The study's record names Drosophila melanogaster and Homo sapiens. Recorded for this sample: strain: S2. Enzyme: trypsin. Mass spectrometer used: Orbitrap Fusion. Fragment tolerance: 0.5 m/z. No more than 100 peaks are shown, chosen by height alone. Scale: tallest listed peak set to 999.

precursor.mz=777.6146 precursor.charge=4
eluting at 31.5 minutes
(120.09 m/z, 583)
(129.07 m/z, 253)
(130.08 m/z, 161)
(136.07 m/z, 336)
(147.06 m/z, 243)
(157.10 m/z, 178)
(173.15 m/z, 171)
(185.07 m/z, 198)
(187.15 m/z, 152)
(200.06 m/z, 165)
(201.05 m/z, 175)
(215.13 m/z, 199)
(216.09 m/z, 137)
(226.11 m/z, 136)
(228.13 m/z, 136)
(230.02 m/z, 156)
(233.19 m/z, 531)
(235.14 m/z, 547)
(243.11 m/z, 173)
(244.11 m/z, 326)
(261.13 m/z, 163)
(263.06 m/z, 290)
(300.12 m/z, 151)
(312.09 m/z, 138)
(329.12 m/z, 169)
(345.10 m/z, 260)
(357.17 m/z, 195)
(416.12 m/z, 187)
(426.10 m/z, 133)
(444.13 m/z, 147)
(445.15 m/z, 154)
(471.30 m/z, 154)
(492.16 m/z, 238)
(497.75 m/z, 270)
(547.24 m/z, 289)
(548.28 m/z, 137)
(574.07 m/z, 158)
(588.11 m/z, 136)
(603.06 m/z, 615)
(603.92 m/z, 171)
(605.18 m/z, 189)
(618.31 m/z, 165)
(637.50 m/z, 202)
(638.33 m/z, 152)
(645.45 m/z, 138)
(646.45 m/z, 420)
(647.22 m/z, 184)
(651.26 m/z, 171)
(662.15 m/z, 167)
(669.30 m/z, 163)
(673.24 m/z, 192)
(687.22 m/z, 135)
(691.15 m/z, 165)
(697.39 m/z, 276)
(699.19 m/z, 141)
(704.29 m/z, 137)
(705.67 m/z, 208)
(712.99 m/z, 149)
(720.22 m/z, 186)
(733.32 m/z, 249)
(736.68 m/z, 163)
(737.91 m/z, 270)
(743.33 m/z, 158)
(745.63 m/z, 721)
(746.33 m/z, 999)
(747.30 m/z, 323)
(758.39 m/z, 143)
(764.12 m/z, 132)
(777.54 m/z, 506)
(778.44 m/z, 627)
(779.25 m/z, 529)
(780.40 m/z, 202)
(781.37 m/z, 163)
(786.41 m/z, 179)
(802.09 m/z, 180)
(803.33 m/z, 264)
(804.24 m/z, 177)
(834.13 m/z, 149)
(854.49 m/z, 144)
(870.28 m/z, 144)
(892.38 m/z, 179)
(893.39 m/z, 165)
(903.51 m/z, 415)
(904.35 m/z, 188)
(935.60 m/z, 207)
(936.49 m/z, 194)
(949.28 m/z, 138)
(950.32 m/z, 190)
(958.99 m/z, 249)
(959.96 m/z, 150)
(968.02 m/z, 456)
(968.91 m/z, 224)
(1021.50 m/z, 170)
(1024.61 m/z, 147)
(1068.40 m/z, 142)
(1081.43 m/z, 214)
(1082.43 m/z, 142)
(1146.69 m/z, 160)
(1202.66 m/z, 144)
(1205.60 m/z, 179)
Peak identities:
416.12 → y4
547.24 → y5
662.15 → y6
733.32 → y7
870.28 → y8
746.33 → y14^2
803.33 → y15^2
903.51 → y17^2
603.06 → y17^3
968.02 → y18^2
1024.61 → y19^2
1081.43 → y20^2
1202.66 → y22^2
261.13 → b2
605.18 → b5
704.29 → b6
157.10 → y1-18
243.11 → b2-18
233.19 → a2
120.09 → Imm-F
548.28 → y5 13C
Proposed peptides: {"IFDNDVLENIESLDPHSLDAHADMPGSR": 0.99}
Mods: none
Elemental formula: C132H203N37O48S
Backbone bonds with an ion: 14 of 27
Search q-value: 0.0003
Precursor neutral mass: 3106.429 Da